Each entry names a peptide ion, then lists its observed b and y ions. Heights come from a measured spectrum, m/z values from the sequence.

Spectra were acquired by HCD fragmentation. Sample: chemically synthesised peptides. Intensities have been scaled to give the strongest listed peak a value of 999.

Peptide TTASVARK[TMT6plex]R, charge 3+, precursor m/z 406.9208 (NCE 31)
mass=175.119, height=40 <y1>; mass=203.103, height=90 <b2>
mass=266.692, height=10 <y2^2+>; mass=380.261, height=50 <y4^2+>
mass=429.795, height=70 <y5^2+>; mass=473.311, height=360 <y6^2+>
mass=508.830, height=999 <y7^2+>; mass=522.822, height=30 <b8^2+>
mass=559.354, height=390 <y8^2+>

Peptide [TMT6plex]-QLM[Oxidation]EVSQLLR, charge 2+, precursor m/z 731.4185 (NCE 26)
mass=175.119, height=999 <y1>; mass=288.203, height=440 <y2>
mass=358.229, height=899 <b1>; mass=401.287, height=80 <y3>
mass=471.313, height=450 <b2>; mass=616.378, height=220 <y5>
mass=618.348, height=170 <b3>; mass=715.446, height=559 <y6>
mass=747.391, height=330 <b4>; mass=844.489, height=280 <y7>
mass=846.459, height=360 <b5>; mass=933.491, height=140 <b6>
mass=991.524, height=210 <y8>; mass=1061.550, height=360 <b7>
mass=1104.608, height=470 <y9>; mass=1174.634, height=480 <b8>
mass=1287.718, height=370 <b9>

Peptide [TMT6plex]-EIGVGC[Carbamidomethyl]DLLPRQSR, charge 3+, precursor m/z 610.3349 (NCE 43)
mass=175.119, height=689 <y1>; mass=262.151, height=160 <y2>
mass=273.659, height=20 <y4^2+>; mass=322.185, height=420 <y5^2+>
mass=359.213, height=999 <b1>; mass=378.727, height=110 <y6^2+>
mass=390.210, height=220 <y3>; mass=435.269, height=829 <y7^2+>
mass=472.297, height=310 <b2>; mass=492.783, height=30 <y8^2+>
mass=529.318, height=799 <b3>; mass=628.387, height=320 <b4>
mass=643.363, height=110 <y5>; mass=650.843, height=20 <y11^2+>
mass=679.354, height=50 <y12^2+>; mass=685.408, height=190 <b5>
mass=735.896, height=50 <y13^2+>; mass=756.448, height=10 <y6>
mass=827.943, height=20 <b13^2+>; mass=845.439, height=30 <b6>
mass=869.532, height=30 <y7>; mass=960.466, height=300 <b7>
mass=1073.550, height=20 <b8>; mass=1201.611, height=10 <y10>

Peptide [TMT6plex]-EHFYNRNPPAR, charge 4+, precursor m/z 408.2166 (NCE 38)
mass=172.108, height=20 <y3^2+>; mass=175.119, height=420 <y1>
mass=220.634, height=80 <y4^2+>; mass=246.156, height=70 <y2>
mass=248.639, height=190 <b2^2+>; mass=322.174, height=50 <b3^2+>
mass=343.209, height=360 <y3>; mass=355.706, height=30 <y6^2+>
mass=359.213, height=999 <b1>; mass=359.521, height=40 <b6^3+>
mass=397.535, height=50 <b7^3+>; mass=403.705, height=20 <b4^2+>
mass=412.728, height=220 <y7^2+>; mass=424.551, height=30 <y10^3+>
mass=429.886, height=10 <b8^3+>; mass=440.262, height=460 <y4>
mass=460.727, height=30 <b5^2+>; mass=494.260, height=599 <y8^2+>
mass=496.272, height=679 <b2>; mass=538.777, height=60 <b6^2+>
mass=554.305, height=140 <y5>; mass=567.794, height=380 <y9^2+>
mass=595.799, height=150 <b7^2+>; mass=636.323, height=20 <y10^2+>
mass=643.340, height=70 <b3>; mass=806.403, height=10 <b4>

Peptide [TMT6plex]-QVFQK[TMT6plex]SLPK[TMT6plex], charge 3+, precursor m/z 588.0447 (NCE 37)
mass=120.081, height=20 <imm(F)>; mass=358.229, height=370 <b1>
mass=376.276, height=300 <y1>; mass=457.297, height=220 <b2>
mass=473.328, height=999 <y2>; mass=515.855, height=120 <y5^2+>
mass=545.345, height=180 <b5^2+>; mass=579.884, height=140 <y6^2+>
mass=586.413, height=120 <y3>; mass=588.861, height=400 <b6^2+>
mass=604.366, height=120 <b3>; mass=645.403, height=360 <b7^2+>
mass=653.418, height=280 <y7^2+>; mass=673.445, height=170 <y4>
mass=702.953, height=330 <y8^2+>; mass=732.424, height=90 <b4>
mass=1030.703, height=20 <y5>; mass=1089.682, height=30 <b5>
mass=1176.714, height=20 <b6>; mass=1289.798, height=20 <b7>

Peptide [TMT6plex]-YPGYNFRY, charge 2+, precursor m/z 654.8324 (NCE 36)
mass=182.081, height=40 <y1>; mass=338.182, height=40 <y2>
mass=393.234, height=619 <b1>; mass=458.719, height=30 <y7^2+>
mass=485.251, height=40 <y3>; mass=490.286, height=20 <b2>
mass=547.308, height=250 <b3>; mass=564.295, height=90 <b7^2+>
mass=599.294, height=50 <y4>; mass=710.371, height=220 <b4>
mass=762.357, height=30 <y5>; mass=819.378, height=100 <y6>
mass=824.414, height=340 <b5>; mass=916.431, height=999 <y7>
mass=971.482, height=80 <b6>

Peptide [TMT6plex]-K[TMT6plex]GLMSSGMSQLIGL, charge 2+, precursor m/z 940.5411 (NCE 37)
mass=189.123, height=30 <y2>; mass=302.207, height=20 <y3>
mass=560.333, height=290 <b7^2+>; mass=587.428, height=60 <b1>
mass=625.854, height=370 <b8^2+>; mass=644.450, height=20 <b2>
mass=669.370, height=519 <b9^2+>; mass=733.399, height=999 <b10^2+>
mass=757.534, height=40 <b3>; mass=789.941, height=210 <b11^2+>
mass=846.483, height=20 <b12^2+>; mass=888.574, height=50 <b4>
mass=975.606, height=20 <b5>; mass=1062.638, height=20 <b6>
mass=1119.660, height=40 <b7>; mass=1250.700, height=50 <b8>
mass=1337.732, height=40 <b9>; mass=1465.791, height=30 <b10>

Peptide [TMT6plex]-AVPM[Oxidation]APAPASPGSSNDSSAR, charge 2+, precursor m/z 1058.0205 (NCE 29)
mass=175.119, height=60 <y1>; mass=301.207, height=410 <b1>
mass=400.276, height=999 <b2>; mass=420.220, height=260 <y4>
mass=497.328, height=20 <b3>; mass=535.247, height=10 <y5>
mass=616.779, height=40 <y13^2+>; mass=644.364, height=60 <b4>
mass=700.824, height=40 <y15^2+>; mass=715.401, height=150 <b5>
mass=736.322, height=50 <y7>; mass=858.386, height=140 <y18^2+>
mass=883.491, height=90 <b7>; mass=907.921, height=30 <y19^2+>
mass=977.428, height=190 <y10>; mass=1051.581, height=50 <b9>
mass=1064.460, height=80 <y11>; mass=1135.497, height=20 <y12>
mass=1138.613, height=60 <b10>; mass=1232.550, height=280 <y13>
mass=1303.587, height=50 <y14>; mass=1400.640, height=460 <y15>
mass=1471.677, height=90 <y16>; mass=1695.821, height=30 <b16>
mass=1715.765, height=310 <y18>; mass=1814.834, height=30 <y19>

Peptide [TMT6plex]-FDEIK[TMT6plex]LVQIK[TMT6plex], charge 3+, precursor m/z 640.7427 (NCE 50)
mass=376.276, height=470 <y1>; mass=377.239, height=200 <b1>
mass=489.360, height=210 <y2>; mass=492.266, height=999 <b2>
mass=546.329, height=220 <b5^2+>; mass=602.871, height=110 <b6^2+>
mass=617.418, height=160 <y3>; mass=621.308, height=979 <b3>
mass=652.405, height=20 <b7^2+>; mass=716.487, height=110 <y4>
mass=734.392, height=350 <b4>; mass=829.571, height=60 <y5>
mass=1091.650, height=40 <b5>

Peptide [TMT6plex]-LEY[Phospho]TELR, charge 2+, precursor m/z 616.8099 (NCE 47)
mass=175.119, height=999 <y1>; mass=288.203, height=719 <y2>
mass=343.254, height=350 <b1>; mass=417.246, height=60 <y3>
mass=472.297, height=589 <b2>; mass=518.293, height=40 <y4>
mass=715.327, height=160 <b3>; mass=761.323, height=30 <y5>
mass=816.374, height=70 <b4>; mass=890.366, height=20 <y6>
mass=945.417, height=40 <b5>

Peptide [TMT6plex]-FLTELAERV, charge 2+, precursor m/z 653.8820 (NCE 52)
mass=118.086, height=50 <y1>; mass=274.187, height=310 <y2>
mass=377.239, height=999 <b1>; mass=403.230, height=30 <y3>
mass=474.267, height=50 <y4>; mass=490.323, height=509 <b2>
mass=587.351, height=70 <y5>; mass=591.370, height=420 <b3>
mass=716.394, height=20 <y6>; mass=720.413, height=519 <b4>
mass=817.441, height=20 <y7>; mass=833.497, height=70 <b5>
mass=904.534, height=20 <b6>; mass=930.525, height=20 <y8>

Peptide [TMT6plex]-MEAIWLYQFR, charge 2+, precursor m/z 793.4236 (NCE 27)
mass=175.119, height=609 <y1>; mass=322.187, height=120 <y2>
mass=361.211, height=719 <b1>; mass=450.246, height=130 <y3>
mass=490.253, height=949 <b2>; mass=561.290, height=569 <b3>
mass=613.309, height=300 <y4>; mass=674.374, height=999 <b4>
mass=726.393, height=300 <y5>; mass=860.454, height=719 <b5>
mass=912.473, height=819 <y6>; mass=973.538, height=979 <b6>
mass=1025.557, height=320 <y7>; mass=1096.594, height=739 <y8>
mass=1136.601, height=440 <b7>; mass=1225.636, height=769 <y9>
mass=1264.660, height=350 <b8>; mass=1411.728, height=330 <b9>